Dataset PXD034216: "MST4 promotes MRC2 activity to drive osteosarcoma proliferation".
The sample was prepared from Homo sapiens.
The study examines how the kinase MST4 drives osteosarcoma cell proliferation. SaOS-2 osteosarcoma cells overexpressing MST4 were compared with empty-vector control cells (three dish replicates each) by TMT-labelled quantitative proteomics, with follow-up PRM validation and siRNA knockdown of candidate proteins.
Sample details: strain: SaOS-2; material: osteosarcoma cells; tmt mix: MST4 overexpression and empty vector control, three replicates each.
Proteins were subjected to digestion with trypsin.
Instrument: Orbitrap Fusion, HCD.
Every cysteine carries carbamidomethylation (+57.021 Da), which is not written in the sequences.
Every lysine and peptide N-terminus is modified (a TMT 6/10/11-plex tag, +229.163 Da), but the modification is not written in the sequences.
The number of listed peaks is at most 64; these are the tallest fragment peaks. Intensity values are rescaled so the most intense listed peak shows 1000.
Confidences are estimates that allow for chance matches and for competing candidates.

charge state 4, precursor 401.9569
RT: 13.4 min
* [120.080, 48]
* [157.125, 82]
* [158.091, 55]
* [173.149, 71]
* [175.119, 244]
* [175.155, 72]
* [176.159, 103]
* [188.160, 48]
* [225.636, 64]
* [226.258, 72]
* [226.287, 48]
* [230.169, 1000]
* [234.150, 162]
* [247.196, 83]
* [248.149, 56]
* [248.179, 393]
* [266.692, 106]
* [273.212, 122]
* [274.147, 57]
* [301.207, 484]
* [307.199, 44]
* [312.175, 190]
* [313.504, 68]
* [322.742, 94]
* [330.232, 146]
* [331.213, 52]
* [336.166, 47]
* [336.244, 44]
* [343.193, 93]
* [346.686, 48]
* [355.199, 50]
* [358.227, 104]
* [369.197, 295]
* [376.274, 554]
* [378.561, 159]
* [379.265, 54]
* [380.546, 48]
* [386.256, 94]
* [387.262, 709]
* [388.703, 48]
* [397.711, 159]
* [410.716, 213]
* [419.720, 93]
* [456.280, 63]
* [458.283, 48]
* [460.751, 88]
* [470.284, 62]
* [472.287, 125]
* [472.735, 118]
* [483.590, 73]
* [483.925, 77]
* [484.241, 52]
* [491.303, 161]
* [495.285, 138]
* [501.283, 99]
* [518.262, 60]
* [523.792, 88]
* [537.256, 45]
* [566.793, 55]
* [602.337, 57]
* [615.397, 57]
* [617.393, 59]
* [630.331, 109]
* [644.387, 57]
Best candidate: QHQNTM(ox)EDK (confidence 99%)
Modified residues: oxidation on M6 | Elemental formula: C60[13C]8H111N17[15N]2O23S | Theoretical neutral mass: 1603.8030 Da | Precursor error: -2.8 ppm | Explained intensity: 36% | Backbone bonds with an ion: 7 of 8 | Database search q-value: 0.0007 | Source protein: DNA-dependent protein kinase catalytic subunit (PRKDC, P78527) | Location: 2351-2359 | Species: Homo sapiens | Precursor neutral mass: 1603.798 Da | Order not shown by the fragments: M6-E7
Ions assigned:
- cleaved tag, 230.169
- y1, 376.274
- b4(2+), 369.197
- b5-H2O(2+), 410.716
- b3(2+), 312.175
- y2, 491.303
- a1, 330.232
- b2, 495.285
- b1, 358.227
- b5(2+), 419.720
- y3-H2O, 602.337
- b2(2+), 248.149